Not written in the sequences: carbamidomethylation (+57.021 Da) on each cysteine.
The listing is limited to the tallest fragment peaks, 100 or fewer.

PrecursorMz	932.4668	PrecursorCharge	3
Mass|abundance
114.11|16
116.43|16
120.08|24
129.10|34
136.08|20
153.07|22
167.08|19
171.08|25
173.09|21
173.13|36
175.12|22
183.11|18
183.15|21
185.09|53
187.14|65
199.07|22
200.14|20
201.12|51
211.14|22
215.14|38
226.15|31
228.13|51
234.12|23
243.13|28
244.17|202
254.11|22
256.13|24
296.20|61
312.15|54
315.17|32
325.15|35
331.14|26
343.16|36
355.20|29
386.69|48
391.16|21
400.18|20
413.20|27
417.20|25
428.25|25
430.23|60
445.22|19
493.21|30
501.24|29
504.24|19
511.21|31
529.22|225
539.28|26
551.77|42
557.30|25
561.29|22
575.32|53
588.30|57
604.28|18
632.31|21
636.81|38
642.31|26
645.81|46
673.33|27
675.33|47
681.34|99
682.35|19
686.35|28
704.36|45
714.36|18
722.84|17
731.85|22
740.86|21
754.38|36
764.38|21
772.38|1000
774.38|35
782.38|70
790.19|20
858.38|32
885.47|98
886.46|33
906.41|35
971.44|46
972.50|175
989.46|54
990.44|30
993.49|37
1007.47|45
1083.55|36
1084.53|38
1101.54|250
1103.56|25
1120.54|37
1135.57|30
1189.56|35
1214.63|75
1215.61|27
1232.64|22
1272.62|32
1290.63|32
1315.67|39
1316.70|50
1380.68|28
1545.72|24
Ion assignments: imm. F at 120.08 | y1-H2O at 129.10 | internal PS-H2O at 167.08 | internal TA at 173.09 | a2 at 173.13 | b2-H2O at 183.11 | internal IP-CO at 183.15 | internal PS at 185.09 | internal TL-CO at 187.14 | internal LN-CO at 200.14 | b2 at 201.12 | internal IP at 211.14 | internal TL at 215.14 | y2-H2O at 226.15 | internal LN at 228.13 | internal LE at 243.13 | y2 at 244.17 | b3-H2O at 296.20 | internal SLN at 315.17 | internal PSSA at 343.16 | y3-H2O at 355.20 | y8++ at 386.69 | internal NFE at 391.16 | internal PSSAG at 400.18 | y4-NH3 at 413.20 | b4 at 428.25 | y4 at 430.23 | internal PSSAGE at 529.22 | b5-H2O at 557.30 | b5 at 575.32 | y6 at 588.30 | y7 at 675.33 | b6-H2O at 686.35 | b6 at 704.36 | y8-H2O at 754.38 | y8 at 772.38 | y9 at 885.47 | y18-NH3++ at 886.46 | b8 at 906.41 | y10 at 972.50 | b9-H2O at 989.46 | b9-NH3 at 990.44 | b9 at 1007.47 | y11 at 1101.54 | b10 at 1120.54 | b11-H2O at 1189.56 | y12 at 1214.63 | b12-H2O at 1290.63 | y13 at 1315.67
Putative peptide: LSLNFEDSTLSTATTLESIPSSAGEPK
How sure: confident, 99%
Chemical formula: C120H195N29O47 | Calculated mass: 2794.3760 Da | Share of listed intensity explained: 70% | Bond coverage: 17 of 26 | Protein match: Synaptotagmin-7 (Syt7, A0A2C9F2C1) | Measured neutral mass: 2794.379 Da | Residues the ladder does not order: L1-S2, L3-N4, D7-S8, S11-T14, S22-A23, G24-E25, P26-K27

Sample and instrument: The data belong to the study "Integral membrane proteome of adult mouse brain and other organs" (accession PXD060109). The sample is from Mus musculus. Recorded for this sample: genotype: wild type; material: forebrain; extract: integral membrane fraction (carbonate-extracted); time: adult. The protease here was trypsin.